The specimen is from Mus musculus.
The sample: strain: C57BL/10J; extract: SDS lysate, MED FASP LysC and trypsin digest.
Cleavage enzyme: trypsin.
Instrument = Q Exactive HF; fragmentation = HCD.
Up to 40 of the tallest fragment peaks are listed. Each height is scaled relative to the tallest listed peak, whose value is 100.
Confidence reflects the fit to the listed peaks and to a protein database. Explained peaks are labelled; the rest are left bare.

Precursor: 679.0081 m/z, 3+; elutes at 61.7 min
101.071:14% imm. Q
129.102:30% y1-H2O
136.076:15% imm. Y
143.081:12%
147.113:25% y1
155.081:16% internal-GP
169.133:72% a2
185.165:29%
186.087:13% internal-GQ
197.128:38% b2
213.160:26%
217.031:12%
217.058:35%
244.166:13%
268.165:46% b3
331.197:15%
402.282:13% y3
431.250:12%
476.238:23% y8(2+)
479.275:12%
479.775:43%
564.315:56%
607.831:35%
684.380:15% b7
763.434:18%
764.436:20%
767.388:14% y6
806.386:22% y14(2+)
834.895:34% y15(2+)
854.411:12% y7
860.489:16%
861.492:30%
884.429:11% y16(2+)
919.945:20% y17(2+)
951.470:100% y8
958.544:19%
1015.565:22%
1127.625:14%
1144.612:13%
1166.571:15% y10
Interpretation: PVAVGPYGQSQPSCFDRVK
Confidence: 99%
Could also be: n/a
Modifications: none
Calculated mass: 2033.9993 Da
Mass error: +1.6 ppm
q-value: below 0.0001
Source protein: Reactive oxygen species modulator 1 (Romo1, P60603)
Species: Mus musculus
Measured neutral mass: 2034.002 Da
Residues whose order the peaks leave open: P1-V2, P6-Y7, G8-Q9, S10-Q11, C14-D16, R17-V18